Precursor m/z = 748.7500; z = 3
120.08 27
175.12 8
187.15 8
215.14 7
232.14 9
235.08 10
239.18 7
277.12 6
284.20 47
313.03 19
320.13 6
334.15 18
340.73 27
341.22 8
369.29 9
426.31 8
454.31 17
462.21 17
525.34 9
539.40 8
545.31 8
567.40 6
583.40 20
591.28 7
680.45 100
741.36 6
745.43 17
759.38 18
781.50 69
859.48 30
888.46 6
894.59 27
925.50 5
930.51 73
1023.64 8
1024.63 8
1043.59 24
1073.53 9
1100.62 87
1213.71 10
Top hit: [Acetyl]-ANYSAAKLGLLGLANSLAIEGR (90%)
Mods: acetylation on the N-terminus
Formula: C99H166N28O31
Matched intensity: 39%
Bonds covered: 9 of 21
Protein match: Peroxisomal multifunctional enzyme type 2 (HSD17B4, P51659)
Protein positions: 162-183
Ion assignments:
| m/z | ion |
|---|---|
| 175.12 | y1 |
| 232.14 | y2 |
| 545.31 | y5 |
| 745.43 | y7 |
| 859.48 | y8 |
| 930.51 | y9 |
| 1043.59 | y10 |
| 1100.62 | y11 |
| 1213.71 | y12 |
| 284.20 | int(LGL) |
| 341.22 | int(GLLG) |
Likely also present: M[Oxidation]SVQPTVSLGGFEITPPVVLR (3+, m/z 748.41): b2 235.08, b3 334.15, b4 462.21, y5 583.40, y6 680.45, y7 781.50, y8 894.59

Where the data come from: Sample organism: Homo sapiens. Fragmentation type: HCD.